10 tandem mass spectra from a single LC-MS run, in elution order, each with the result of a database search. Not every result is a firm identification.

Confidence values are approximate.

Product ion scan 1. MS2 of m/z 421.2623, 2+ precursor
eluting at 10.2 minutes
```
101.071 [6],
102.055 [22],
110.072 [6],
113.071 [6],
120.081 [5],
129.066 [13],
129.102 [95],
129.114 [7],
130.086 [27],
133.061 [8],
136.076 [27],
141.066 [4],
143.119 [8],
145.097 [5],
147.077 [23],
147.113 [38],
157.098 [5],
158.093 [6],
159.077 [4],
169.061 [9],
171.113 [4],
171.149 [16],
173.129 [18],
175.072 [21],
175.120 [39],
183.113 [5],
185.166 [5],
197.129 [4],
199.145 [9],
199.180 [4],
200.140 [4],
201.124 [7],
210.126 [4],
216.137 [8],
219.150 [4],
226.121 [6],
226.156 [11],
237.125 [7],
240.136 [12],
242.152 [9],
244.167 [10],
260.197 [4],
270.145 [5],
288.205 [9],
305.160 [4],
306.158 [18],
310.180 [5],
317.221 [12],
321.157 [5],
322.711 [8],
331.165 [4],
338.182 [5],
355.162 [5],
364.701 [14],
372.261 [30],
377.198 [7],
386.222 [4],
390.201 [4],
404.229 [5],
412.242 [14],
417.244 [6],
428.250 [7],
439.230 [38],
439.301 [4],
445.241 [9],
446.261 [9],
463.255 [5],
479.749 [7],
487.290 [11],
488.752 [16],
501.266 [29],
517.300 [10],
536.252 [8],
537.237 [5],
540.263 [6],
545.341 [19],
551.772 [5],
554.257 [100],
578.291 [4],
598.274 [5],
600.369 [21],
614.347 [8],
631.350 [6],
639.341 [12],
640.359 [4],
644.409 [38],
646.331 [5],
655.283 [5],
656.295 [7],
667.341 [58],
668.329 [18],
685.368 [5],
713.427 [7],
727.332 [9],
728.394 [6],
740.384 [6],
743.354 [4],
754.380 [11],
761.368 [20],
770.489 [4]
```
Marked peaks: 147.113: y1, 372.261: y3, 487.290: y4, 600.369: y5, 770.489: y7, 129.066: b2, 242.152: b3, 129.102: y1-H2O, 130.086: y1-NH3, 101.071: a2
Match: AGIIDPKK
P(correct): 90%
Calculated monoisotopic mass: 840.5069 Da
Order not shown by the fragments: P6-K7
Likely co-fragmented peptide: SSIDTYR (2+, m/z 421.21): 175.072: b2, 175.120: y1, 338.182: y2, 439.230: y3, 554.257: y4, 667.341: y5, 754.380: y6

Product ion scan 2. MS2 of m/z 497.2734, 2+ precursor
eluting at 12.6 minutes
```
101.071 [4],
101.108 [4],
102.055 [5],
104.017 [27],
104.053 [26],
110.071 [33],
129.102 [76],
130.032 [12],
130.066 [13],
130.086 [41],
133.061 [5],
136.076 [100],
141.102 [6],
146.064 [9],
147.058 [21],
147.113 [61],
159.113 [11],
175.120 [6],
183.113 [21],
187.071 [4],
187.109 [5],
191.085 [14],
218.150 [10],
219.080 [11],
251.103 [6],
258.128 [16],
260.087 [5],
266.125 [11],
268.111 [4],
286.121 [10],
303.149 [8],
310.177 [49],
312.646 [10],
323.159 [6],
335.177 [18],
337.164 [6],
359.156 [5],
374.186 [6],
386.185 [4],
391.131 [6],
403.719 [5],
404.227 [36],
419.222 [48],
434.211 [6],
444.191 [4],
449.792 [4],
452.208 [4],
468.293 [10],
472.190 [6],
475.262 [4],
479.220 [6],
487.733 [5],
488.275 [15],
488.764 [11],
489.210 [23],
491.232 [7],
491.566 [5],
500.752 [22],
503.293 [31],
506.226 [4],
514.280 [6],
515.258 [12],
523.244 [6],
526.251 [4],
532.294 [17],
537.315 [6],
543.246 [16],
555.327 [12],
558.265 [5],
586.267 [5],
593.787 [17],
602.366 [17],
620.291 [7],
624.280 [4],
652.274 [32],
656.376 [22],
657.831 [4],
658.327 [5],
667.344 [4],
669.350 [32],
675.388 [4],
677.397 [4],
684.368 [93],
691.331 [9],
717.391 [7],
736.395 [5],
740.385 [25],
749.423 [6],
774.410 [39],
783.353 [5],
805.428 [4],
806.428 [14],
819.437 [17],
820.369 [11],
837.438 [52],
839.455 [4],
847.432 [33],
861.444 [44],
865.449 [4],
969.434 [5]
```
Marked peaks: 147.113: y1, 310.177: y2, 526.251: y4, 736.395: y6, 837.438: y7, 419.222: y7(2+), 468.293: b4, 555.327: b5, 684.368: b6, 847.432: b7, 129.102: y1-H2O, 130.086: y1-NH3, 537.315: b5-H2O, 667.344: b6-NH3, 656.376: a6, 819.437: a7, 488.764: prec-NH3(2+), 101.108: K immonium, 102.055: E immonium, 136.076: Y immonium
Match: RTPLSEYK
P(correct): 99%
Calculated monoisotopic mass: 992.5291 Da
Order not shown by the fragments: P3-L4
Likely co-fragmented peptide: MSGDVVSAAR (2+, m/z 496.75): 175.120: y1, 219.080: b2, 391.131: b4, 404.227: y4, 503.293: y5, 602.366: y6, 717.391: y7, 774.410: y8, 861.444: y9

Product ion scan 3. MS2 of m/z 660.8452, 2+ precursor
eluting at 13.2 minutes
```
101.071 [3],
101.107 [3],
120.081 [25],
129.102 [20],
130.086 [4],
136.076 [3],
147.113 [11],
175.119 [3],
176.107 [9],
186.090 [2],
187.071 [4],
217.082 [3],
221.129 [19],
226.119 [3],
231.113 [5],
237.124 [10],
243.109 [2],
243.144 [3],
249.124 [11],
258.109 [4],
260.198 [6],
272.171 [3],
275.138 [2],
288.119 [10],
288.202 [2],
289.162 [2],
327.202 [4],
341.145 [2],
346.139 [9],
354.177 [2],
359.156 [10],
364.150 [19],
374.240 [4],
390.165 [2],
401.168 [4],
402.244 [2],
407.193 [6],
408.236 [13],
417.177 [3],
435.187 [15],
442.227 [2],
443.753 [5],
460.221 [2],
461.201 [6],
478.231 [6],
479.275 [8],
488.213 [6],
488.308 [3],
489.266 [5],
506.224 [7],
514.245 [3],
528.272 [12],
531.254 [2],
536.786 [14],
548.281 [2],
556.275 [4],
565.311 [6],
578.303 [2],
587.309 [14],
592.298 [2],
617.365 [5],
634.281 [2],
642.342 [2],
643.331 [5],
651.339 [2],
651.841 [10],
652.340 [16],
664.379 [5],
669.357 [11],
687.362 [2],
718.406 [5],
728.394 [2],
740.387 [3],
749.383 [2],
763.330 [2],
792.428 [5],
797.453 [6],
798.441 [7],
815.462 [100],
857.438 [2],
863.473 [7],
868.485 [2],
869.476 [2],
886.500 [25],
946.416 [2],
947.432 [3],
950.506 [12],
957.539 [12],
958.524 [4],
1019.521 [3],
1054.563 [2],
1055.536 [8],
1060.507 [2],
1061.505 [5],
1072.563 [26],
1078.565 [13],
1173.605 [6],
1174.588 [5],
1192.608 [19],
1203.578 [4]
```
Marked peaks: 147.113: y1, 260.198: y2, 374.240: y3, 489.266: y4, 617.365: y5, 718.406: y6, 815.462: y7, 408.236: y7(2+), 886.500: y8, 443.753: y8(2+), 957.539: y9, 479.275: y9(2+), 1072.563: y10, 536.786: y10(2+), 1173.605: y11, 587.309: y11(2+), 249.124: b2, 364.150: b3, 435.187: b4, 506.224: b5, 531.254: b10(2+), 129.102: y1-H2O, 130.086: y1-NH3, 797.453: y7-H2O, 798.441: y7-NH3, 868.485: y8-H2O, 869.476: y8-NH3, 1055.536: y10-NH3, 528.272: y10-NH3(2+), 578.303: y11-H2O(2+), 231.113: b2-H2O, 346.139: b3-H2O, 417.177: b4-H2O, 488.213: b5-H2O, 221.129: a2, 407.193: a4, 478.231: a5, 651.841: prec-H2O(2+), 187.071: int DA, 217.082: int TD, 258.109: int DAA, 288.119: int TDA, 327.202: int PTK, 359.156: int TDAA, 442.227: int PTKD, 556.275: int PTKDN, 669.357: int PTKDNL, 101.107: K immonium, 120.081: F immonium
Match: FTDAAPTKDNLK
P(correct): 99%
Calculated monoisotopic mass: 1319.6721 Da
Order not shown by the fragments: none

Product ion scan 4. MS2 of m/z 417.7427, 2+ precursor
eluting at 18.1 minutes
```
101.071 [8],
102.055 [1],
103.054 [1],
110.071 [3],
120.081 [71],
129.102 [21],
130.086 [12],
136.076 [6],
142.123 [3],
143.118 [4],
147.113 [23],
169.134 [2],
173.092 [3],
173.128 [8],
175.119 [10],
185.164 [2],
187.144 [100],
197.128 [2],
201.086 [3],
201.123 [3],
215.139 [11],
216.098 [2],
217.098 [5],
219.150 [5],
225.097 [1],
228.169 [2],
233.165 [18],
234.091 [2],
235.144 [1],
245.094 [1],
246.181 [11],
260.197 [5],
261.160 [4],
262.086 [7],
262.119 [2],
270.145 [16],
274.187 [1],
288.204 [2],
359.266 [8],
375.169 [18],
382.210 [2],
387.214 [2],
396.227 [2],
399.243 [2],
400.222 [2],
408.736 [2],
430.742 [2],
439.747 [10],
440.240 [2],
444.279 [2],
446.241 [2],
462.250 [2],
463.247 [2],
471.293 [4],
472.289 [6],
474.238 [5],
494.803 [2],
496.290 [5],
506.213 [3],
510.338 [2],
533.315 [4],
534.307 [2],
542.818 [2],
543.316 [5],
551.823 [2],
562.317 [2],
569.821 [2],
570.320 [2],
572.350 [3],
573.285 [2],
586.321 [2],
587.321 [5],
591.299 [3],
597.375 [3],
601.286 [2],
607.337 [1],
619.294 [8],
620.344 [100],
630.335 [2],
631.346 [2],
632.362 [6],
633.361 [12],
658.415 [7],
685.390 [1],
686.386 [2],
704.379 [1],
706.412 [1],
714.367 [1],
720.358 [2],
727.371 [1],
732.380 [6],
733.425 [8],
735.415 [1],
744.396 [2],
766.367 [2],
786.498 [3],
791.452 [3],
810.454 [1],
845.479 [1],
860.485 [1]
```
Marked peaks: 147.113: y1, 246.181: y2, 359.266: y3, 533.315: y4, 620.344: y5, 733.425: y6, 215.139: b2, 129.102: y1-H2O, 130.086: y1-NH3, 228.169: y2-H2O, 197.128: b2-H2O, 187.144: a2, 408.736: prec-H2O(2+), 173.128: int IS-CO, 201.123: int IS, 234.091: int SC[+71.0371]-CO, 262.086: int SC[+71.0371], 375.169: int ISC[+71.0371], 474.238: int SC[+71.0371]LV
Match: TISC[+71.0371]LVK
P(correct): 90%

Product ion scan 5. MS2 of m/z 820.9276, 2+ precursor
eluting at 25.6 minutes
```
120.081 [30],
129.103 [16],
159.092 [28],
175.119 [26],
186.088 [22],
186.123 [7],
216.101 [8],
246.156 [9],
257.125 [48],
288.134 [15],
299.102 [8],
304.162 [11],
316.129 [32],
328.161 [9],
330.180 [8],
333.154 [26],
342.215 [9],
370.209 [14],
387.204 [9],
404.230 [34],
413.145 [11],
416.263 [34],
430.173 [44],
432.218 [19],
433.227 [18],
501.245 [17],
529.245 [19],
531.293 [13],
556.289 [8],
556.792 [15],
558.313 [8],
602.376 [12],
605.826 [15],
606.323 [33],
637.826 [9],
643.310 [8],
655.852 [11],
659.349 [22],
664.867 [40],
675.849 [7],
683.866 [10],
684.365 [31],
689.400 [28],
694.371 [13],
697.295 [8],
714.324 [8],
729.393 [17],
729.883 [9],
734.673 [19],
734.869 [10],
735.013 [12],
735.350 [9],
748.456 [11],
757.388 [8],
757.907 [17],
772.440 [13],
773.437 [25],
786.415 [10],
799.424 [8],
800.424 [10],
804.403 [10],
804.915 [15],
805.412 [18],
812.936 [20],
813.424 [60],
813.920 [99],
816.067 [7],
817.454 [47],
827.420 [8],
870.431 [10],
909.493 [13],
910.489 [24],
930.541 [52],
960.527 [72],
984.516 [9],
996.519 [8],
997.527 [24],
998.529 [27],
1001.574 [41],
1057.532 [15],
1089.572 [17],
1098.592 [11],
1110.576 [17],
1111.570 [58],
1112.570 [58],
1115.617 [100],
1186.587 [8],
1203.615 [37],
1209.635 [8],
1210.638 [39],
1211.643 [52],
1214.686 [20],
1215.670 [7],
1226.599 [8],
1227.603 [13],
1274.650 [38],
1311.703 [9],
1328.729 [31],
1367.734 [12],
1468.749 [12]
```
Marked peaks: 175.119: y1, 246.156: y2, 416.263: y4, 659.349: y6, 772.440: y7, 909.493: y8, 996.519: y9, 1209.635: y11, 333.154: b4, 432.218: b5, 531.293: b6, 1110.576: b11, 342.215: y3-NH3, 404.230: a5, 120.081: F immonium
Match: AGFGVVNSHIQDGIAR
P(correct): 90%
Calculated monoisotopic mass: 1639.8431 Da
Order not shown by the fragments: A1-G4, G13-I14

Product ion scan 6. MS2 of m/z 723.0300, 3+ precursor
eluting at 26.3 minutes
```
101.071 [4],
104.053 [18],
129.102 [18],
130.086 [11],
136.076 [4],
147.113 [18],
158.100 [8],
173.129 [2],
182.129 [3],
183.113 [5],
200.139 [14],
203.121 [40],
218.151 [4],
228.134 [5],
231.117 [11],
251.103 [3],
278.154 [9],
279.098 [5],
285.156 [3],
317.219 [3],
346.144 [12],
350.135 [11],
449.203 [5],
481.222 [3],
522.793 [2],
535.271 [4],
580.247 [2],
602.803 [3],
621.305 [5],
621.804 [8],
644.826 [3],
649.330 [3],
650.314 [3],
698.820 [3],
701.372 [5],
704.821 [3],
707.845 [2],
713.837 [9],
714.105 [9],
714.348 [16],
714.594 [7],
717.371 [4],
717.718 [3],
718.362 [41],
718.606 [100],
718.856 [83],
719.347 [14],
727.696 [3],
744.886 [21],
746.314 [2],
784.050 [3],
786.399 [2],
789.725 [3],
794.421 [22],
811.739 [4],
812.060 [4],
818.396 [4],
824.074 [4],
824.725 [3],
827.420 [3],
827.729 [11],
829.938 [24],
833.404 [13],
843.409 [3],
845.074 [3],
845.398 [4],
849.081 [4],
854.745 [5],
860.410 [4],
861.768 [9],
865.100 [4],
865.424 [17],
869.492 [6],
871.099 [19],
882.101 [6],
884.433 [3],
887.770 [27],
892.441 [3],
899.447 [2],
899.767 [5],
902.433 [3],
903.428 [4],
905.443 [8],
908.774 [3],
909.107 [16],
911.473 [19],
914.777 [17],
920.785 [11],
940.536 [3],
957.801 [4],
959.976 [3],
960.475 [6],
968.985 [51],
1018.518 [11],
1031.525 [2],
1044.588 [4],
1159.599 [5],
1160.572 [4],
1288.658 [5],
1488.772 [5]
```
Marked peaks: 147.113: y1, 218.151: y2, 317.219: y3, 1044.588: y9, 522.793: y9(2+), 1159.599: y10, 1288.658: y11, 644.826: y11(2+), 701.372: y12(2+), 1488.772: y13, 744.886: y13(2+), 794.421: y14(2+), 829.938: y15(2+), 911.473: y16(2+), 968.985: y17(2+), 1018.518: y18(2+), 231.117: b2, 346.144: b3, 580.247: b5, 129.102: y1-H2O, 130.086: y1-NH3, 200.139: y2-H2O, 959.976: y17-H2O(2+), 960.475: y17-NH3(2+), 203.121: a2, 350.135: int DYA, 449.203: int VDYA, 104.053: M immonium, 136.076: Y immonium
Match: MVDYAVSIEDAEERNKVAK
P(correct): 99%
Calculated monoisotopic mass: 2166.0627 Da
Order not shown by the fragments: A11-K16

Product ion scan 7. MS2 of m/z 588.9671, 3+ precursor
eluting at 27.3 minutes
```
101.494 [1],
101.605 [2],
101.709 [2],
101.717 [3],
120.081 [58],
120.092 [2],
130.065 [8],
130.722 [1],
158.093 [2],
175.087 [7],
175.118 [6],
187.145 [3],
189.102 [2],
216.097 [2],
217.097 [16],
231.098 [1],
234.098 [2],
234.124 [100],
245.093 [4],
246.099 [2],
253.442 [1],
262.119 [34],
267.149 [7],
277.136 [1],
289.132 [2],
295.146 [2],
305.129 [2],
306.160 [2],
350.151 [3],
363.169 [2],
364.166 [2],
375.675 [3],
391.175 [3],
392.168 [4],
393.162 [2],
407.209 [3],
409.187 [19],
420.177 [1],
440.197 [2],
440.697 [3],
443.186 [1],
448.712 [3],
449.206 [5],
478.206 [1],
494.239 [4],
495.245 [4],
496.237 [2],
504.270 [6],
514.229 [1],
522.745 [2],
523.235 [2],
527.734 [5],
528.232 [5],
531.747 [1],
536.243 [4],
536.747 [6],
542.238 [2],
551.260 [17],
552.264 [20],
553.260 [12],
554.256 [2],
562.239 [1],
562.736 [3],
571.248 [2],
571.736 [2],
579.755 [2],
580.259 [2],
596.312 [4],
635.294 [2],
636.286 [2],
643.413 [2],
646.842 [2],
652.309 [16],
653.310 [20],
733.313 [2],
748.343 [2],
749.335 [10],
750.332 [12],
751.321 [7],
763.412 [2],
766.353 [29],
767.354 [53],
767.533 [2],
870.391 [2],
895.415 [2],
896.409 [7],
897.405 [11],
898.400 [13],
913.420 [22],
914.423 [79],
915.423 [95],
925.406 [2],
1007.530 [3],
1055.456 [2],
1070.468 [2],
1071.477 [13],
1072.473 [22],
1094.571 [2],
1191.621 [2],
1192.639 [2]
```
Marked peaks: 175.118: y1, 763.412: y6, 1007.530: y8, 504.270: y8(2+), 1094.571: y9, 1191.621: y10, 596.312: y10(2+), 646.842: y11(2+), 158.093: y1-NH3, 767.354: y13-NH3(2+), 653.310: b6-H2O, 187.145: a2, 120.081: F immonium
Match: LTEETPSPFMTDKLR
P(correct): 90%
Calculated monoisotopic mass: 1763.8764 Da
Order not shown by the fragments: L1-E4, P8-F9, M10-L14

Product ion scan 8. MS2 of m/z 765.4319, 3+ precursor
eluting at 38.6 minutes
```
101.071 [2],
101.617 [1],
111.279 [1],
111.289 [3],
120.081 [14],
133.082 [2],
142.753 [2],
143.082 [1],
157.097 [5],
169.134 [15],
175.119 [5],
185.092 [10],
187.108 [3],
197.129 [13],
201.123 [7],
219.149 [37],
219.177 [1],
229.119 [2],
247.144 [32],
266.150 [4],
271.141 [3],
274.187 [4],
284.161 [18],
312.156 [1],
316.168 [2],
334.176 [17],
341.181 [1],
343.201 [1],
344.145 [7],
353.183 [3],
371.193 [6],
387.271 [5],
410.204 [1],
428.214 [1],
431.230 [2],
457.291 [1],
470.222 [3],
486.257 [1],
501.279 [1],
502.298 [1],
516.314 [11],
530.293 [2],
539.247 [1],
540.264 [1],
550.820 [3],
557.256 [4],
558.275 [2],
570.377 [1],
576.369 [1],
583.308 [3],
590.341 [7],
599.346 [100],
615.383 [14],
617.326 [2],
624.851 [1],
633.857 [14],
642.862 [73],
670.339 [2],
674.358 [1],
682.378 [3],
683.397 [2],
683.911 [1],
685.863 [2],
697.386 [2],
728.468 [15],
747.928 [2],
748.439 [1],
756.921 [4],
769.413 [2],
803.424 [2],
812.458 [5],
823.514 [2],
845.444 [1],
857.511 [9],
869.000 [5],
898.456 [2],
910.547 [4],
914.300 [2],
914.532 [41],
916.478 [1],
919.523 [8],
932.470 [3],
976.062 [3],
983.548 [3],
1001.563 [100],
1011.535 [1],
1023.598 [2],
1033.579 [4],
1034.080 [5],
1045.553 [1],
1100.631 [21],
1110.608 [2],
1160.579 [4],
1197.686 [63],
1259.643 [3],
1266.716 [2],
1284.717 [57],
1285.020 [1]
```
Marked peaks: 457.291: y4, 570.377: y5, 823.514: y8, 910.547: y9, 576.369: y11(2+), 747.928: y14(2+), 812.458: y15(2+), 869.000: y16(2+), 919.523: y17(2+), 976.062: y18(2+), 1033.579: y19(2+), 229.119: b2, 344.145: b3, 558.275: b5, 540.264: b5-H2O, 201.123: a2, 1034.080: y19(2+) isotope
Match: DLDLTIEEVDKLSGPVIGRPK
P(correct): 90%
Calculated monoisotopic mass: 2293.2529 Da
Order not shown by the fragments: D1-L2, E8-D10, K11-L12, G14-V16, G18-K21
Likely co-fragmented peptide: FVSPVSGELVEIVR (2+, m/z 765.93): 175.119: y1, 247.144: b2, 274.187: y2, 334.176: b3, 387.271: y3, 431.230: b4, 516.314: y4, 615.383: y5, 617.326: b6, 728.468: y6, 857.511: y7, 914.532: y8, 916.478: b9, 1001.563: y9, 1100.631: y10, 1197.686: y11, 1284.717: y12

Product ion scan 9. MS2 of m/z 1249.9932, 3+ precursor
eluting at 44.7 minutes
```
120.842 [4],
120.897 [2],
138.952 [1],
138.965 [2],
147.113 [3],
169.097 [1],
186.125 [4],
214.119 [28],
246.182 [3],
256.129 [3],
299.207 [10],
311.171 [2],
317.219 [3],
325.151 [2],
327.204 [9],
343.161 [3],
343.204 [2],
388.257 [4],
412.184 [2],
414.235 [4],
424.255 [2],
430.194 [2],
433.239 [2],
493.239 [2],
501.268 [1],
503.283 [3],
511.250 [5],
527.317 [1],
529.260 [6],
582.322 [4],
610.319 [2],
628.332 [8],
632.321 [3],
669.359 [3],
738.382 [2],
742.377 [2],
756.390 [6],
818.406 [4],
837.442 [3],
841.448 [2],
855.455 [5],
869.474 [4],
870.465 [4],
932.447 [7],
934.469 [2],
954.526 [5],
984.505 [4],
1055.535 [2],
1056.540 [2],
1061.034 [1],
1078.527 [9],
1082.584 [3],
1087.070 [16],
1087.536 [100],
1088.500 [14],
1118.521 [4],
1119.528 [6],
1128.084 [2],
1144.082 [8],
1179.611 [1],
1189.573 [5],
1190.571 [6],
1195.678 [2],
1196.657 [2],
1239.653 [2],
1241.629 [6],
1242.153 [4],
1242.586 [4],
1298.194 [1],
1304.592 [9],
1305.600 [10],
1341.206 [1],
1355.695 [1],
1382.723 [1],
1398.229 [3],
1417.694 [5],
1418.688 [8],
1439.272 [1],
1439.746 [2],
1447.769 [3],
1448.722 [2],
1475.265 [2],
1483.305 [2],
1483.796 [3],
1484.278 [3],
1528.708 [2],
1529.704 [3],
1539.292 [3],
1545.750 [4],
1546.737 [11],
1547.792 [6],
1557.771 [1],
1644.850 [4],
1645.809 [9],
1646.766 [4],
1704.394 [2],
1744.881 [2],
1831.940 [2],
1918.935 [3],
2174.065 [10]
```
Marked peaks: 147.113: y1, 433.239: y4, 414.235: b4, 527.317: b5, 855.455: b8, 954.526: b9, 1382.723: b13, 869.474: y8-H2O, 870.465: y8-NH3, 1061.034: y19-H2O(2+), 837.442: b8-H2O
Match: TLQALEQAVNSLNLNLDNTEDIVHSKQNIVSAQK
P(correct): 60%
Likely co-fragmented peptide: GGVIPGTSSVVQLDAWNWEDAAVK (2+, m/z 1250.13): 214.119: b3, 246.182: y2, 317.219: y3, 327.204: b4, 388.257: y4, 424.255: b5, 503.283: y5, 582.322: b7, 632.321: y6, 669.359: b8, 756.390: b9, 818.406: y7, 932.447: y8, 1082.584: b12, 1118.521: y9, 1304.592: y11

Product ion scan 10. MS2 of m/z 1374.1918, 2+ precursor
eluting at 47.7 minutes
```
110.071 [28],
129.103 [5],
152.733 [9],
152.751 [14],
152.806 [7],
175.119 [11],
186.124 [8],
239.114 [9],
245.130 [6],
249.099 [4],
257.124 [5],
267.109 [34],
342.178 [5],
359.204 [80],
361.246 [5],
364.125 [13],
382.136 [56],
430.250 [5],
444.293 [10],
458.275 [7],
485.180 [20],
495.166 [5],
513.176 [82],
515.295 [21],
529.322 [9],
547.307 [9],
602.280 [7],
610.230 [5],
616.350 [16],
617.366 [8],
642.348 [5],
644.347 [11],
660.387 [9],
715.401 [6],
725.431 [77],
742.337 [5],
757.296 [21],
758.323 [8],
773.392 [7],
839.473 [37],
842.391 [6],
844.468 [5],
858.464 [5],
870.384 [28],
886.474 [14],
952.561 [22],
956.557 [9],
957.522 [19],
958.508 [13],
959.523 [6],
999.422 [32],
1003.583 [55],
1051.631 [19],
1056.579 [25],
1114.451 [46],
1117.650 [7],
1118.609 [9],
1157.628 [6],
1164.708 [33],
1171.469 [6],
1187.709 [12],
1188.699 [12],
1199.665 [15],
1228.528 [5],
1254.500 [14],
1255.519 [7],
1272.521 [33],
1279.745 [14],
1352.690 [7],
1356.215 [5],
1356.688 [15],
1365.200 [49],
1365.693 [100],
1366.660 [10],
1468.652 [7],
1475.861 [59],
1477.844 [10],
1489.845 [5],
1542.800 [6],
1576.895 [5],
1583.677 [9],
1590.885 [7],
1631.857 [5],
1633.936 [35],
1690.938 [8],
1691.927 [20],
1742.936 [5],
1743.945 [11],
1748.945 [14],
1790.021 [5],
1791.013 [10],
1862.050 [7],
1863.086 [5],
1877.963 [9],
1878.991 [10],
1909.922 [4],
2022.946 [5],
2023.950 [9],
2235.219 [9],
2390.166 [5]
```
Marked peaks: 175.119: y1, 359.204: y3, 458.275: y4, 515.295: y5, 725.431: y7, 839.473: y8, 952.561: y9, 1051.631: y10, 1164.708: y11, 1279.745: y12, 1475.861: y14, 1576.895: y15, 1633.936: y16, 1748.945: y17, 2235.219: y21, 267.109: b2, 382.136: b3, 513.176: b4, 610.230: b5, 757.296: b6, 870.384: b7, 999.422: b8, 1114.451: b9, 1171.469: b10, 1272.521: b11, 1468.652: b13, 1583.677: b14, 2022.946: b18, 342.178: y3-NH3, 249.099: b2-H2O, 364.125: b3-H2O, 495.166: b4-H2O, 1254.500: b11-H2O, 239.114: a2, 485.180: a4, 842.391: a7, 1365.200: prec-H2O(2+), 1365.693: prec-NH3(2+), 602.280: int PFLED, 110.071: H immonium, 2023.950: b18 isotope
Match: HEDMPFLEDGTPVDIVLNPLGVPSR
P(correct): 99%
Calculated monoisotopic mass: 2746.3636 Da
Order not shown by the fragments: H1-E2, P12-V13, P19-L20, P23-S24
Likely co-fragmented peptide: MLGKVDELAVTTDSVAIPFVLGETIK (2+, m/z 1373.76): 245.130: b2, 361.246: y3, 430.250: b4, 547.307: y5, 644.347: b6, 773.392: b7, 886.474: b8, 1003.583: y9, 1056.579: b10, 1157.628: b11, 1187.709: y11, 1690.938: y16

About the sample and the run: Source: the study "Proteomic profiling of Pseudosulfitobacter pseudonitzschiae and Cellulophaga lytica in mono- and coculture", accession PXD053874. The study covers Cellulophaga lytica and Pseudosulfitobacter pseudonitzschiae. Experimental condition: material: cells from agar colonies; medium: RMAR agar (1.2% agar). The peptides come from proteins digested with trypsin. Mass spectrometer Orbitrap Exploris 480, fragmentation HCD.